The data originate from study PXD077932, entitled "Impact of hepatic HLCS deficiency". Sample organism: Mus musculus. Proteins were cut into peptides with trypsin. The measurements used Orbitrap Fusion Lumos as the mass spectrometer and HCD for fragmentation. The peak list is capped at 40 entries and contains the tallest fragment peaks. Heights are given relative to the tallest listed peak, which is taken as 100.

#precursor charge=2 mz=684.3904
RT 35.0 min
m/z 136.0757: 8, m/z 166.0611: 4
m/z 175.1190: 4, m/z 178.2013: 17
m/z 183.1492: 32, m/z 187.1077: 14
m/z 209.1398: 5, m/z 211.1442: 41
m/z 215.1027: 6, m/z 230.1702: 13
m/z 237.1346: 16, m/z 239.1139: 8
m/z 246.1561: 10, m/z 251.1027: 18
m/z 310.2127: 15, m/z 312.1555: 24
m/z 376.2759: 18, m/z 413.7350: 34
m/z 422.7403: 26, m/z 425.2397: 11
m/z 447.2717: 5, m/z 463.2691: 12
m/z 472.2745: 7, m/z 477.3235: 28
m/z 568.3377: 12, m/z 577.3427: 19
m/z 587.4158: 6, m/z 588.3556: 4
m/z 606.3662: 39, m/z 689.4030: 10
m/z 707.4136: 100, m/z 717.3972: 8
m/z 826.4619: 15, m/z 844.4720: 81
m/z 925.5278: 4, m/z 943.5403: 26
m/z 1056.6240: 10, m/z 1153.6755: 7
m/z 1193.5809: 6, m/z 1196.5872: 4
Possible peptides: {"DVPIVHTETK(+229.16)": "99%"}
Formula: C58[13C]4H103N14[15N]O19; Monoisotopic mass: 1366.7659 Da; Cleavages seen: 8 of 9; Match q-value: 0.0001; Protein's organism: Mus musculus; Neutral mass: 1366.766 Da; Stretches of unproven order: D1-V2
Identified fragments: 183.1492 -> int(PI-CO), 187.1077 -> a2, 209.1398 -> int(VH-CO), 211.1442 -> int(PI), 215.1027 -> b2, 230.1702 -> whole tag, 237.1346 -> int(VH), 239.1139 -> int(HT), 310.2127 -> int(VPI), 312.1555 -> b3, 376.2759 -> y1, 413.7350 -> y5-H2O(2+), 422.7403 -> y5(2+), 425.2397 -> b4, 447.2717 -> int(PIVH), 463.2691 -> y6-H2O(2+), 472.2745 -> y6(2+), 477.3235 -> y2, 568.3377 -> y8-H2O(2+), 577.3427 -> y8(2+), 588.3556 -> y3-H2O, 606.3662 -> y3, 689.4030 -> y4-H2O, 707.4136 -> y4, 826.4619 -> y5-H2O, 844.4720 -> y5, 925.5278 -> y6-H2O, 943.5403 -> y6, 1056.6240 -> y7, 1153.6755 -> y8